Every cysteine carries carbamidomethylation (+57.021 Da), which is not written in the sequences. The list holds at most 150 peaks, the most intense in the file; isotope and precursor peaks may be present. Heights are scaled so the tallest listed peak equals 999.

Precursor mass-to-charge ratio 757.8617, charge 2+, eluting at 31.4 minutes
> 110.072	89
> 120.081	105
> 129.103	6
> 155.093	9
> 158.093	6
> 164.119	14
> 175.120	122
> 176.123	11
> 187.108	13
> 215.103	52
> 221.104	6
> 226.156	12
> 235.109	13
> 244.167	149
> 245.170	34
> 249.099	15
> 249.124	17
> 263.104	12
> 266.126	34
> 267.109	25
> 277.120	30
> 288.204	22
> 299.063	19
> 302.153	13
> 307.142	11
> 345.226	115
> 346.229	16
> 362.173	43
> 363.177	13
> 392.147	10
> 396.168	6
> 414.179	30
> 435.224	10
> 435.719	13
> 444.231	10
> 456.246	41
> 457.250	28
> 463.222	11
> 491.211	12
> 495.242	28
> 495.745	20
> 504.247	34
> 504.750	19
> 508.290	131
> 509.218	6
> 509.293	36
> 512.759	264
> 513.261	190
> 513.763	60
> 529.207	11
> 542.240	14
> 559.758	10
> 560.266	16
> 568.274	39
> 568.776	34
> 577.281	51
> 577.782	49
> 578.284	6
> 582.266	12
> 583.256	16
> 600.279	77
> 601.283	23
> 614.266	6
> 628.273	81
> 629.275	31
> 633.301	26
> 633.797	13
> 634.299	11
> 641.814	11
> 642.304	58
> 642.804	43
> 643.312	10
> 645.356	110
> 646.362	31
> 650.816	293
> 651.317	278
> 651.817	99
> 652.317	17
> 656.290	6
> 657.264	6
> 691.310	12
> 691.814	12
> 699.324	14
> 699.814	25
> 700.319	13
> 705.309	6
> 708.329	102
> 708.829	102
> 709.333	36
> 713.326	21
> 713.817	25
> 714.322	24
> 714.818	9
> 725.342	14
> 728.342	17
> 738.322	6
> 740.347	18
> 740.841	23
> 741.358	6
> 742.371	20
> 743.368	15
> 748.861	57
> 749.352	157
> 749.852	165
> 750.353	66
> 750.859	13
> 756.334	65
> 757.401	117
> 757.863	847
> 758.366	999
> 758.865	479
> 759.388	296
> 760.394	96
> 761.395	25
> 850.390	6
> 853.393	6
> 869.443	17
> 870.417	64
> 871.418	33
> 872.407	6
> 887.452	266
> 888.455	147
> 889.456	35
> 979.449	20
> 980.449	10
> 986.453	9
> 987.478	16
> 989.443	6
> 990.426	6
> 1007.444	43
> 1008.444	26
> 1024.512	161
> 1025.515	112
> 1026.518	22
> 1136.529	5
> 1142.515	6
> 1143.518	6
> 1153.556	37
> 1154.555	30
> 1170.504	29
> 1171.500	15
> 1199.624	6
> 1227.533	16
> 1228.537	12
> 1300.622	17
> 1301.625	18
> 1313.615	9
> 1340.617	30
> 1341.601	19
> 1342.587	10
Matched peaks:
y1 +R 175.120
y2 +I 288.204
y3 +G 345.226
y4 +Y 508.290
y5 +H 645.356
y7 +QN 887.452
y7++ 444.231
y8 +H 1024.512
y8++ 512.759
y9 +E 1153.556
y9++ 577.281
y10 +F 1300.622
y10++ 650.816
y11++ +D 708.329
b2 +VD 215.103
b3 +F 362.173
b4 +E 491.211
b5 +H 628.273
b8 +QNH 1007.444
b9 +Y 1170.504
b10 +G 1227.533
b10++ 614.266
b11 +I 1340.617
y1-NH3 158.093
y6-NH3 742.371
y7-NH3++ 435.719
y8-NH3++ 504.247
y9-NH3 1136.529
y9-H2O++ 568.274
y10-H2O++ 641.814
y10-NH3++ 642.304
y11-H2O++ 699.324
y11-NH3++ 699.814
b6-H2O 738.322
a2 187.108
a4 463.222
a5 600.279
a8 979.449
p-H2O++ 748.861
p-NH3++ 749.352
p++ 757.863
DF-CO internal 235.109
EH-H2O internal 249.099
FE-CO internal 249.124
DF internal 263.104
HQ internal 266.126
EH internal 267.109
FE internal 277.120
DFE internal 392.147
FEH-H2O internal 396.168
FEH internal 414.179
DFEH internal 529.207
FEHQ internal 542.240
H immonium 110.072
F immonium 120.081
y1 isotope 176.123
y3 isotope 346.229
b3 isotope 363.177
y8-NH3++ isotope 504.750
y4 isotope 509.293
y8++ isotope 513.261
y8++ 2nd isotope 513.763
y9-H2O++ isotope 568.776
y9++ isotope 577.782
y9++ 2nd isotope 578.284
a5 isotope 601.283
b5 isotope 629.275
y10-NH3++ isotope 642.804
y5 isotope 646.362
y10++ isotope 651.317
y10++ 2nd isotope 651.817
y10++ 3rd isotope 652.317
y11-NH3++ isotope 700.319
y11++ isotope 708.829
y11++ 2nd isotope 709.333
y6-NH3 isotope 743.368
p-NH3++ isotope 749.852
p-NH3++ 2nd isotope 750.353
p-NH3++ 3rd isotope 750.859
p++ isotope 758.366
p++ 2nd isotope 758.865
y7 isotope 888.455
y7 2nd isotope 889.456
a8 isotope 980.449
b8 isotope 1008.444
y8 isotope 1025.515
y8 2nd isotope 1026.518
y9 isotope 1154.555
b9 isotope 1171.500
b10 isotope 1228.537
y10 isotope 1301.625
Assignment: VDFEHQNHYGIR (99%)
Molecular formula: C67H95N21O20; Calculated monoisotopic mass: 1513.7062 Da; Precursor mass error: +1.7 ppm; Intensity explained: 82%; Bond coverage: 10 of 11; From protein: Cadherin-19 (CDH19, Q9H159); Protein's organism: Homo sapiens; Order taken from the database: Q6-N7

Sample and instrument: Sample origin: Homo sapiens. Digestion of the proteins employed trypsin. Peptide fragmentation: HCD.